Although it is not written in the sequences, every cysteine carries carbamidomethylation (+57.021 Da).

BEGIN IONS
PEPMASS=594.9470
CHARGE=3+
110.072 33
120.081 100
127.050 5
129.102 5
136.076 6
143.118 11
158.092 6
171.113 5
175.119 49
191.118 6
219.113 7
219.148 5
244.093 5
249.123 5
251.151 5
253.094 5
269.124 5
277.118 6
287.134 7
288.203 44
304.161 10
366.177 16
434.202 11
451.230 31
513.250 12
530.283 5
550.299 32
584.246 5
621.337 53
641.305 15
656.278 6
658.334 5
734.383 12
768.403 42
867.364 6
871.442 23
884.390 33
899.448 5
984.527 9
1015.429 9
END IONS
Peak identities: y1+ (175.12) | y2+ (304.16) | y3+ (451.23) | y4+ (550.30) | y5+ (621.34) | y6+ (768.40) | y7+ (899.45) | b3+ (366.18) | b4+ (513.25) | b5+ (641.31) | b7+ (884.39) | b8+ (1015.43) | y1-NH3+ (158.09) | y2-NH3+ (287.13) | y3-NH3+ (434.20) | b7-NH3+ (867.36) | int(AV-CO) (143.12) | int(AV) (171.11) | int(FA-CO) (191.12) | int(FA) (219.11) | int(QD) (244.09) | int(FE-CO) (249.12) | int(DH) (253.09) | int(FE) (277.12) | H immonium (110.07) | F immonium (120.08)
Possible peptides:
#1 LDHFQQDMFAVFER | almost certain
Mods: none
Chemical formula: C81H115N21O23S
Calculated monoisotopic mass: 1781.8195 Da
Mass error: -0.2 ppm
Intensity explained: 79%
Cleavages seen: 10 of 13
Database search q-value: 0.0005
Residues whose order the peaks leave open: L1-H3, Q6-D7

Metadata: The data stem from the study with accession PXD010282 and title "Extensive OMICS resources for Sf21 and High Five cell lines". The study's record names Spodoptera frugiperda and Trichoplusia ni. The sample: strain: Sf21; material: cells; extract: tryptic peptides, high pH reversed-phase prefractionated; method: MaxQuant Andromeda peak list, HCD FTMS. Digestion: trypsin. Where isotope peaks gave a fragment's charge, it was converted to its singly charged m/z.